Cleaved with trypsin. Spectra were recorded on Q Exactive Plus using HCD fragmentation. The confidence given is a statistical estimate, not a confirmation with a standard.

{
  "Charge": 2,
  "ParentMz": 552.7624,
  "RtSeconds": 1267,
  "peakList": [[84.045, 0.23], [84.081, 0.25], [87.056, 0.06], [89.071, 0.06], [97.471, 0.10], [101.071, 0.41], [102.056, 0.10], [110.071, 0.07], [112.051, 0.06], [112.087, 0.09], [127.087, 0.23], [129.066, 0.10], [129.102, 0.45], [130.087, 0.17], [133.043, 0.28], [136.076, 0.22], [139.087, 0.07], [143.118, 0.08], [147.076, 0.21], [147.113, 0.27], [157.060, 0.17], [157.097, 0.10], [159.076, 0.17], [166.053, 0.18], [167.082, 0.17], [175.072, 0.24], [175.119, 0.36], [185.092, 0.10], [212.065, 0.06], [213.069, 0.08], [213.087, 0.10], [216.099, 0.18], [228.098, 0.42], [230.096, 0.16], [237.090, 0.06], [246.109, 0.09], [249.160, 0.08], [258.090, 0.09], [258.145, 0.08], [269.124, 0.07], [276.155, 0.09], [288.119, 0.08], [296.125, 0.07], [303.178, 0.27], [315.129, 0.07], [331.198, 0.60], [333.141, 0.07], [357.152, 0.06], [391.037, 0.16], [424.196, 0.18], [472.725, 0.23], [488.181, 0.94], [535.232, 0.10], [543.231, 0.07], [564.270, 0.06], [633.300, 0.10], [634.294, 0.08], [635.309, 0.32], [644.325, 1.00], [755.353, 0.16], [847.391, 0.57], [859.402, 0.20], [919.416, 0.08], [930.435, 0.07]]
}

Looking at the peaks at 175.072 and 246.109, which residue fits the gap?
A gap of 71.037 fits alanine (A), residue mass 71.037.

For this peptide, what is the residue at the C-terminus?
Lysine [K].

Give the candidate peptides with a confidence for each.
  SSASQPSEPSK (0.99)

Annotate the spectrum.
y6	644.33
y3	331.20
y1-H2O	129.10
b3-H2O	228.10
imm Q	101.07
y1	147.11
imm K-NH3	84.08
b2	175.07
imm E-H2O	84.05
a2	147.08
b2-H2O	157.06
y1-NH3	130.09
y7-NH3	755.35
imm E	102.06
b3	246.11
b4-H2O	315.13
b4	333.14

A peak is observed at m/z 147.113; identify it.
m/z 147.113 = y1; the last residue (K), charge 1+.